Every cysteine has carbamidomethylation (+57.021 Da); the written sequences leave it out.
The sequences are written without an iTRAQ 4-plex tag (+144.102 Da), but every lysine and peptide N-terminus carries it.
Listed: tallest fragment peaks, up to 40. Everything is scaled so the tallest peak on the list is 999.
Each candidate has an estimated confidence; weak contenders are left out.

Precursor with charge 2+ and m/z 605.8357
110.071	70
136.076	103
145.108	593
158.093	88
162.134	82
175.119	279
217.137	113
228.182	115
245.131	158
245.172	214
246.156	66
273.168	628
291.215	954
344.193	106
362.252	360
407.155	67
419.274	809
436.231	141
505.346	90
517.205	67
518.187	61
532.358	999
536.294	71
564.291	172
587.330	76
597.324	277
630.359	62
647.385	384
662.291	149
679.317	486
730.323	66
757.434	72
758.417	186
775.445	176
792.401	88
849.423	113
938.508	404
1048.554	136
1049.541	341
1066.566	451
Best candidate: QYQDLGAK (confidence 0.99)
Modified residues: only the fixed ones | Theoretical neutral mass: 1209.6597 Da | Error: -2.4 ppm | Backbone bonds with an ion: 7 of 7 | Residues the ladder does not order: none
Fragment matches: 532.358 = y(4), 291.215 = y(1), 419.274 = y(3), 273.168 = b(1), 145.108 = whole tag, 679.317 = b(4), 938.508 = y(7), 647.385 = y(5), 362.252 = y(2), 597.324 = precursor-NH3++, 245.172 = a(1), 758.417 = y(6)-NH3, 775.445 = y(6), 564.291 = b(3), 662.291 = b(4)-NH3, 436.231 = b(2), 849.423 = b(6), 136.076 = imm(Y), 792.401 = b(5), 757.434 = y(6)-H2O, 536.294 = a(3), 407.155 = int. YQD, 630.359 = y(5)-NH3

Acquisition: The biological material was derived from Mus musculus. Experimental condition: material: sperm; itraq mix: Cmtm4 knockout and wild type. The proteins underwent trypsin digestion. Measurements were performed with Q Exactive as the instrument.